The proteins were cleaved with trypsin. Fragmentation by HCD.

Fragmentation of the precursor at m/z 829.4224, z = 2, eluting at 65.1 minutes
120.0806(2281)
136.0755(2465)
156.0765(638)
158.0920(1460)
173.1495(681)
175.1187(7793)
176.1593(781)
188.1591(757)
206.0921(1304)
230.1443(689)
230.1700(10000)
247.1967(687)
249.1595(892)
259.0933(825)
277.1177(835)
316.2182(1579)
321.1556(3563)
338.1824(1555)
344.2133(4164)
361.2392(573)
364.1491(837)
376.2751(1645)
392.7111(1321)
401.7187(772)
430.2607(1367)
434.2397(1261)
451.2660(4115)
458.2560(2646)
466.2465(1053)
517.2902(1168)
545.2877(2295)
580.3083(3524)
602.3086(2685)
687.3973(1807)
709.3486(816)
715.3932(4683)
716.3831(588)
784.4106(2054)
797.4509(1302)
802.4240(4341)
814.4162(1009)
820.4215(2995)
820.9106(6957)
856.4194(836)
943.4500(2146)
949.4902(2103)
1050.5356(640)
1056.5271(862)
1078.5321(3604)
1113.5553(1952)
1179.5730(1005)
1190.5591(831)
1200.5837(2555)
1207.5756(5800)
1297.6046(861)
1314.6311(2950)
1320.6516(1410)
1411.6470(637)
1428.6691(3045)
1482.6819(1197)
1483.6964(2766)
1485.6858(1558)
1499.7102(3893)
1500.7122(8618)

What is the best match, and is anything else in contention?
(+229.16)-NNSGLSFEELYR
Assignment confidence: 99%

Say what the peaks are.
cleaved tag = 230.1700, y_1 = 175.1187, parent-NH3^2+ = 820.9106, b_9 = 1207.5756, b_5 = 715.3932, b_6 = 802.4240, b_1 = 344.2133, y_3 = 451.2660, b_8 = 1078.5321, y_2-NH3 = 321.1556, y_4 = 580.3083, parent-H2O^2+ = 820.4215, y_11 = 1314.6311, b_4 = 602.3086, b_2 = 458.2560, y_10 = 1200.5837, immonium Y = 136.0755, b_3 = 545.2877, immonium F = 120.0806, y_7 = 943.4500, b_7 = 949.4902, b_6-H2O = 784.4106, y_9 = 1113.5553, a_5 = 687.3973, a_1 = 316.2182, y_2 = 338.1824, y_1-NH3 = 158.0920, b_10 = 1320.6516, a_2 = 430.2607, y_3-NH3 = 434.2397, a_3 = 517.2902, y_8 = 1056.5271, y_11-NH3 = 1297.6046, internal-SFE = 364.1491, y_6 = 856.4194, internal-FE = 277.1177, b_9-NH3 = 1190.5591, internal-EE = 259.0933, y_5 = 709.3486, a_8 = 1050.5356

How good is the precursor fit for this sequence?
Taking 829.4228 as the calculated m/z, the error equals -0.5 ppm.